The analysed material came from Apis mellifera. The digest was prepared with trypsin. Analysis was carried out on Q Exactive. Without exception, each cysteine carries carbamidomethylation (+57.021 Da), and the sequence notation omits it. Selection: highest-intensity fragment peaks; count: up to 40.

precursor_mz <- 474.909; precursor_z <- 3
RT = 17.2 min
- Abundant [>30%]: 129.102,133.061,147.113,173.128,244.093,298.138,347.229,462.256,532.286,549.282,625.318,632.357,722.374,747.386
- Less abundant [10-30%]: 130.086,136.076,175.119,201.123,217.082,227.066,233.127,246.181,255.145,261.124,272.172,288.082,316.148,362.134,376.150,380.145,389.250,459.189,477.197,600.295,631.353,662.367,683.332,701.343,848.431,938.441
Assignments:
mz,ion
147.113,y1 +K
246.181,y2 +V
347.229,y3 +T
462.256,y4 +D
625.318,y5 +Y
722.374,y6 +P
938.441,y8 +DT
244.093,b2 +DQ
600.295,b5 +IKD
701.343,b6 +T
129.102,y1-H2O
130.086,y1-NH3
227.066,b2-NH3
683.332,b6-H2O
298.138,int. DTV-H2O
316.148,int. DTV
362.134,int. YDT-H2O
376.150,int. PYD
380.145,int. YDT
477.197,int. DTPY
136.076,imm Y
Best candidate: DQIKDTPYDTVK [high, 99%]
Modifications: none
Molecular formula: C62H99N15O23
Theoretical neutral mass: 1421.7038 Da
Bonds covered: 9 of 11
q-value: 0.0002
Protein: UDP-glucuronosyltransferase 1-3 (LOC413043, A0A7M7MKM0)
Location: 442-453
Order taken from the database: D1-Q2, I3-K4